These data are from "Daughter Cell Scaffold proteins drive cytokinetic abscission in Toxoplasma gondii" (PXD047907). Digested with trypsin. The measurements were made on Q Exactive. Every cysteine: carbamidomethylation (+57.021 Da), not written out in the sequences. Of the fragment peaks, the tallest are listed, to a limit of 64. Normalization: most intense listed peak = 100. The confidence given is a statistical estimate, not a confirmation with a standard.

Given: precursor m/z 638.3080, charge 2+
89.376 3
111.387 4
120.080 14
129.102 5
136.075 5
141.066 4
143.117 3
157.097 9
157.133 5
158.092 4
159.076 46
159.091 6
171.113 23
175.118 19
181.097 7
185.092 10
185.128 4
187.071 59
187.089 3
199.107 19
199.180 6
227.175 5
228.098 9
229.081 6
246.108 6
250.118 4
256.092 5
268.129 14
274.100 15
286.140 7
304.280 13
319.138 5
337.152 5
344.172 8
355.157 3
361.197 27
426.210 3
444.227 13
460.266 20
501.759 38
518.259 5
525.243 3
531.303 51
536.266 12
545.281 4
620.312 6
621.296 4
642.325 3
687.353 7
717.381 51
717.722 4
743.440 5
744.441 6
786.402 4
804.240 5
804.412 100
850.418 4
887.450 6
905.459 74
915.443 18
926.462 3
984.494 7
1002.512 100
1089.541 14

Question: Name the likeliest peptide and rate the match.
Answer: DASPTSWAVWR
Probability: 0.99
Could also be: nothing close

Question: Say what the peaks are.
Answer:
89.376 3 unknown
111.387 4 unknown
120.080 14 unknown
129.102 5 unknown
136.075 5 unknown
141.066 4 unknown
143.117 3 AV-CO internal
157.097 9 SP-CO internal
157.133 5 unknown
158.092 4 y1-NH3
159.076 46 a2
159.091 6 imm(W)
171.113 23 AV internal
175.118 19 y1
181.097 7 PT-H2O internal
185.092 10 SP internal
185.128 4 unknown
187.071 59 b2
187.089 3 unknown
199.107 19 PT internal
199.180 6 unknown
227.175 5 unknown
228.098 9 unknown
229.081 6 unknown
246.108 6 a3
250.118 4 unknown
256.092 5 b3-H2O
268.129 14 SPT-H2O internal
274.100 15 b3
286.140 7 SPT internal
304.280 13 unknown
319.138 5 unknown
337.152 5 unknown
344.172 8 y2-NH3
355.157 3 unknown
361.197 27 y2
426.210 3 unknown
444.227 13 y7-H2O++
460.266 20 y3
501.759 38 y8++
518.259 5 unknown
525.243 3 unknown
531.303 51 y4
536.266 12 y9-H2O++
545.281 4 y9++
620.312 6 unknown
621.296 4 unknown
642.325 3 PTSWAV internal
687.353 7 unknown
717.381 51 y5
717.722 4 unknown
743.440 5 unknown
744.441 6 unknown
786.402 4 y6-H2O
804.240 5 unknown
804.412 100 y6
850.418 4 unknown
887.450 6 y7-H2O
905.459 74 y7
915.443 18 unknown
926.462 3 unknown
984.494 7 y8-H2O
1002.512 100 y8
1089.541 14 y9

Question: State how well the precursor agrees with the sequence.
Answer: The m/z calculates to 638.3095, so the error is -2.3 ppm.

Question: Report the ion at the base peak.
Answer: Identity of m/z 804.412: y6 - the last 6 residues (SWAVWR), charge 1+.

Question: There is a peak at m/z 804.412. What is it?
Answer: Peak at m/z 804.412, assigned y6: the last 6 residues (SWAVWR), charge 1+.

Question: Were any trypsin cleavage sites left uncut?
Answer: No missed cleavages.